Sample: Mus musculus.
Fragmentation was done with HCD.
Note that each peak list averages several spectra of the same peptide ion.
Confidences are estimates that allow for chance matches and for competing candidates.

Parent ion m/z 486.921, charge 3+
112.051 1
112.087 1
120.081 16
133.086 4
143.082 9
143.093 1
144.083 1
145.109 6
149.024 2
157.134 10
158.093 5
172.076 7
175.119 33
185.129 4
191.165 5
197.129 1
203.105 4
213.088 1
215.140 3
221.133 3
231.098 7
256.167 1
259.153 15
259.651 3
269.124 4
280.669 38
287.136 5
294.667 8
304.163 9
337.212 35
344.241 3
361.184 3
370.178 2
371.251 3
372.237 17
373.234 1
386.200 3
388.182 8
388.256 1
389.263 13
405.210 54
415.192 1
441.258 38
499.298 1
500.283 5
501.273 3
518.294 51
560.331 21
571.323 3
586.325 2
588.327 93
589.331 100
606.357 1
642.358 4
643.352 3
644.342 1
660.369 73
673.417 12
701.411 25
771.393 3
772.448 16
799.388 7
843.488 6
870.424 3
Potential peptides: {"[iTRAQ4plex]-NLS[Phospho]FIAALTER": "99%"}
Elemental formula: C59[13C]3H104N16[15N]O21P
Calculated mass: 1457.7401 Da
Bonds covered: 8 of 10
Protein: Protein phosphatase 1 regulatory subunit 3E (Ppp1r3e, Q8BRJ4)
Location: 14-24
Protein's organism: Mus musculus
Order not shown by the fragments: S3-I5
Annotated peaks: y1 +R at 175.119; y2 +E at 304.163; y3 +T at 405.210; y4 +L at 518.294; y4(2+) at 259.651; y5 +A at 589.331; y6 +A at 660.369; b1 +[iTRAQ4plex]-N at 259.153; b2 +L at 372.237; b5 +S[Phospho]FI at 799.388; b6 +A at 870.424; y1-NH3 at 158.093; y2-NH3 at 287.136; y3-NH3 at 388.182; y4-H2O at 500.283; y5-H2O at 571.323; y6-H2O at 642.358; b3-H3PO4 at 441.258; b4-H3PO4 at 588.327; b5-H3PO4 at 701.411; b6-H3PO4 at 772.448; b7-H3PO4 at 843.488; a2 at 344.241; a5 at 771.393; int AA at 143.082; int IA-CO at 157.134; int IA at 185.129; int LT-H2O at 197.129; int TE-CO at 203.105; int TE-H2O at 213.088; int LT at 215.140; int TE at 231.098; int IAA at 256.167; Imm-R-NH3 at 112.087; Imm-F at 120.081; intact tag at 145.109; int AA 13C at 144.083; b2 13C at 373.234; y6-H2O 13C at 643.352